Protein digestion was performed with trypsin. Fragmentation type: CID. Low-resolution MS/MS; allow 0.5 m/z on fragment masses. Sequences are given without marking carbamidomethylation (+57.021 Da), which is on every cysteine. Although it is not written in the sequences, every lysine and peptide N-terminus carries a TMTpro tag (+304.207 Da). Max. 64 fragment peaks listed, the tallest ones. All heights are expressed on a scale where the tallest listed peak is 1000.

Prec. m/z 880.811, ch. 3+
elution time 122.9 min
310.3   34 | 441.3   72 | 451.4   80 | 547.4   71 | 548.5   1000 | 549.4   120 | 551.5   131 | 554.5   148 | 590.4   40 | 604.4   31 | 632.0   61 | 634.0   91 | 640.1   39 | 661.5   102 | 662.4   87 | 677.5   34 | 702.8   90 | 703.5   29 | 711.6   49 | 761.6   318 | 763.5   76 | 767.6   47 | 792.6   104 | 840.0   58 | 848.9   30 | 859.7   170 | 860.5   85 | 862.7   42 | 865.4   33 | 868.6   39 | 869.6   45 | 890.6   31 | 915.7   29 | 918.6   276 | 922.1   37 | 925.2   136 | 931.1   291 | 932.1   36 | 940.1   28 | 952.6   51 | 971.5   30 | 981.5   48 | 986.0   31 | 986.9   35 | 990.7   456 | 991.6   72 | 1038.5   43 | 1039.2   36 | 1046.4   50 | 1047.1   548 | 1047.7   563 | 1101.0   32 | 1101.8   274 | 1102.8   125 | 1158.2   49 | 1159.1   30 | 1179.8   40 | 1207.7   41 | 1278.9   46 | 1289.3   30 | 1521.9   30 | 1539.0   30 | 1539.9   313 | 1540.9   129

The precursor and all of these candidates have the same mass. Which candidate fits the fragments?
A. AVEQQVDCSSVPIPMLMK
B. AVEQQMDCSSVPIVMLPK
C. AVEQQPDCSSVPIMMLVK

B fits best. Matched b and y ion counts: 5 for A, 12 for B and 7 for C.

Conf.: confident
Annotated peaks:
y1: 451.4
y2: 548.5
y3: 661.5
y4: 792.6
y7: 1101.8
y7(2+): 551.5
b3: 604.4
b6: 991.6
b8(2+): 634.0
b9(2+): 677.5
b11: 1539.9
b14(2+): 925.2
b15(2+): 990.7
b16(2+): 1047.1
b11-H2O(2+): 761.6
b15-H2O(2+): 981.5
y2+i: 549.4
y7+i: 1102.8
b11+i: 1540.9